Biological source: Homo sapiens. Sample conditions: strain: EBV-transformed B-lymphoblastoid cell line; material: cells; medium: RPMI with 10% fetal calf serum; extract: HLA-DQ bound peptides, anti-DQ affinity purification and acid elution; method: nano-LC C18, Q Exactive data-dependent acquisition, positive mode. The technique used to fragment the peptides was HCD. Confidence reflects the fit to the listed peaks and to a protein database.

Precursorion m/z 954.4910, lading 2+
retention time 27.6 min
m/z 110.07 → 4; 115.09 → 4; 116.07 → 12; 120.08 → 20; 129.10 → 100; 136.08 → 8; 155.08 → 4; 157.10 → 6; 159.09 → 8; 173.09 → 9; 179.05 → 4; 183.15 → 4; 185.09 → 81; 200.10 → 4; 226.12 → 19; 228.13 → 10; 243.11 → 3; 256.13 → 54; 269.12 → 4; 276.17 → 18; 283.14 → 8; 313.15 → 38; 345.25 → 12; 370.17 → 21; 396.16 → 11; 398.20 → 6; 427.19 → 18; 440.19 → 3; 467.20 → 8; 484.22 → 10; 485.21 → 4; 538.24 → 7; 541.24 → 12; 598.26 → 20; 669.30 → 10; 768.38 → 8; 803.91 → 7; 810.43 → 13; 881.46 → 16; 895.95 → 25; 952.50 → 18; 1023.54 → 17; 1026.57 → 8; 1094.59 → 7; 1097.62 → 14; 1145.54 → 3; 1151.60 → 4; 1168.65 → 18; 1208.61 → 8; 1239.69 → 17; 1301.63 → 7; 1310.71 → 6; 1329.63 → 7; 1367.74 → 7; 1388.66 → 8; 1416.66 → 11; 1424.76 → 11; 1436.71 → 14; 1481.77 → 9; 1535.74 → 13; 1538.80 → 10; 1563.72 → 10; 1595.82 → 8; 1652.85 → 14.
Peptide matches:
1. (+42.01)-AAAGGGGGGAAAAGRAYSFKVV	near certain, 99%
Molecular formula: C83H130N26O26
Theoretical neutral mass: 1906.9650 Da
Backbone bonds with an ion: 16 of 21
Species: Homo sapiens
Precursor neutral mass: 1906.967 Da
Stretches of unproven order: A1-A2, G14-Y17, K20-V21
Peak assignments:
185.09,b2
256.13,b3
313.15,b4
895.95,b21 2+
370.17,b5
120.08,F immonium
598.26,b9
427.19,b6
276.17,int(FK)
1168.65,y11
1239.69,y12
1652.85,y19
1097.62,y10
1535.74,a19
541.24,b8
345.25,y3
1416.66,b18
1424.76,y15
228.13,a3
1563.72,b19
484.22,b7
1538.80,y17
669.30,b10
1481.77,y16
136.08,Y immonium
1026.57,y9
1388.66,a18
1595.82,y18
1329.63,b17
1367.74,y14
1301.63,a17
157.10,a2
1310.71,y13
200.10,int(AAG)
243.11,int(AGGG)